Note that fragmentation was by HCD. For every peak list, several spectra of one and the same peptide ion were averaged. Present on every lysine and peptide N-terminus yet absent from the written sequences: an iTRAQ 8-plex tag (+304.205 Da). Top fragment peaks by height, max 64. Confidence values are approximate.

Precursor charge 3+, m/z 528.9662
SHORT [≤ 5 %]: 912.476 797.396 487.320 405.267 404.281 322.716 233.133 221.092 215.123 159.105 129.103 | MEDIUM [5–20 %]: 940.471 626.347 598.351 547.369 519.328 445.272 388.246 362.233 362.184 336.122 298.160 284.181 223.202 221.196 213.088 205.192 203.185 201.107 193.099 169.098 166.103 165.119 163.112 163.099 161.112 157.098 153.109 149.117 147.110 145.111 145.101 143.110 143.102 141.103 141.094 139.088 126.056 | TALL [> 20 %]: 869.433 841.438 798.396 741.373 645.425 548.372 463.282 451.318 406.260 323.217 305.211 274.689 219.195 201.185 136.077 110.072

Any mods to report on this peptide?
Nope.

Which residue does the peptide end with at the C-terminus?
K (lysine).

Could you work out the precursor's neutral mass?
Mass (neutral) 1583.877 Da, computed as (m/z − 1.00728) × 3.

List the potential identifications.
TGYDGAAPPK [firm, 99%]

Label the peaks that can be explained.
* 451.318 = y1 +K
* 548.372 = y2 +P
* 274.689 = y2(2+)
* 645.425 = y3 +P
* 323.217 = y3(2+)
* 406.260 = b1 +T
* 463.282 = b2 +G
* 626.347 = b3 +Y
* 741.373 = b4 +D
* 798.396 = b5 +G
* 869.433 = b6 +A
* 940.471 = b7 +A
* 445.272 = b2-H2O
* 598.351 = a3
* 841.438 = a6
* 912.476 = a7
* 141.103 = int AP-CO
* 169.098 = int AP
* 193.099 = int GY-CO
* 221.092 = int GY
* 336.122 = int GYD
* 136.077 = Imm-Y
* 305.211 = whole tag

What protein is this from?
UPF0098 protein YbhB (ybhB, P12994), residues 101 to 110.

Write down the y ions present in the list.
y1, y2 and y3.

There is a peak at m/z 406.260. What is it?
The peak at m/z 406.260 belongs to b1, i.e. the first residue (T), charge 1+.